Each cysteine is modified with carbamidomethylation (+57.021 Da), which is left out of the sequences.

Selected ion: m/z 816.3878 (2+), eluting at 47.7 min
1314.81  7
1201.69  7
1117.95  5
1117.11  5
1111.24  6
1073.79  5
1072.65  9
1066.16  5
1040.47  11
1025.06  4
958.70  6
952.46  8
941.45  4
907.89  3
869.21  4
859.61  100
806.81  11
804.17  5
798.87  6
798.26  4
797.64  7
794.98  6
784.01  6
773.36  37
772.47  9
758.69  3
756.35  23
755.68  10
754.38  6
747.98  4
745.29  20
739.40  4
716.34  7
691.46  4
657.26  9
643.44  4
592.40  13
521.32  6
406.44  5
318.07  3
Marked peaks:
406.44: y3
521.32: y4
592.40: y5
657.26: b5-NH3
691.46: y6
745.29: a6 or y7-NH3
755.68: b6-H2O
756.35: b6-NH3
773.36: b6
859.61: y8
958.70: y9
1040.47: b9
1072.65: y10
1073.79: y10 isotope
1201.69: y11
1314.81: y12
Top hit: WMLENVPAVADACR
Match confidence: 99%
Modifications: only the fixed ones; Formula: C70H110N20O21S2; Theoretical neutral mass: 1630.7596 Da; Precursor error: +0.9 ppm; Bond coverage: 9 of 13; From protein: Glycerol kinase, glycosomal (GK, Q9NJP9); Position in protein: 147-160; Species: Trypanosoma brucei; Neutral mass: 1630.761 Da; Order taken from the database: W1-M2, P7-A8, A12-R14

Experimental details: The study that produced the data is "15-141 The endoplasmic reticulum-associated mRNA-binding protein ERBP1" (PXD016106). Organism(s): Trypanosoma brucei. Sample details: material: bloodstream-form cells, affinity-purified protein complexes; extract: tandem affinity purification eluate. Digestion: trypsin. The fragmentation method was CID, and the measurements were made on LTQ Orbitrap. Expect fragment mass errors of up to 0.5 m/z.